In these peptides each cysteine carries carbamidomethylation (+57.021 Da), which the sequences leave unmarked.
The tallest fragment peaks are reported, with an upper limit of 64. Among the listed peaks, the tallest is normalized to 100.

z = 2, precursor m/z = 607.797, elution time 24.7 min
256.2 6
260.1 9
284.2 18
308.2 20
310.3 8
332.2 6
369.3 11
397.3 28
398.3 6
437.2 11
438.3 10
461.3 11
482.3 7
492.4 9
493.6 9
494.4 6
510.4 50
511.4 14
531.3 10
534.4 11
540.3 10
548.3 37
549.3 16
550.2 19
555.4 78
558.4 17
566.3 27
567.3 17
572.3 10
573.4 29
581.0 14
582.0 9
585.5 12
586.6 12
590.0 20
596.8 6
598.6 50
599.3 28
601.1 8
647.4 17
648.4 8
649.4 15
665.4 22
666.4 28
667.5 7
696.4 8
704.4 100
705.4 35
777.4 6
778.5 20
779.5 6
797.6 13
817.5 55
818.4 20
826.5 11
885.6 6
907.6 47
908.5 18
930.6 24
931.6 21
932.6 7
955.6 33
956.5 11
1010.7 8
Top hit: FCELVQQYK
Confidence: very strong, 99%
Modifications: only the fixed ones | Calculated mass: 1213.5801 Da | Share of listed intensity explained: 24% | Observed mass: 1213.579 Da
Ion assignments:
ion	m/z
y2	310.3
y3	438.3
y4	566.3
y5	665.4
y6	778.5
y7	907.6
y8^2+	534.4
b2	308.2
b3	437.2
b4	550.2
b5	649.4
b6	777.4
p-H2O^2+	598.6
y6 isotope	779.5
y7 isotope	908.5

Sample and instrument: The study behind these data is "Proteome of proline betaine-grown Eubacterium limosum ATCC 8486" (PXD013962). The biological source of the sample is Eubacterium limosum. Sample conditions: strain: ATCC 8486; material: cells; medium: defined medium with 50 mM proline betaine; treatment: growth substrate proline betaine. Peptides were generated by digestion with trypsin. Instrument = Orbitrap Fusion. Expect fragment mass errors of up to 0.5 m/z.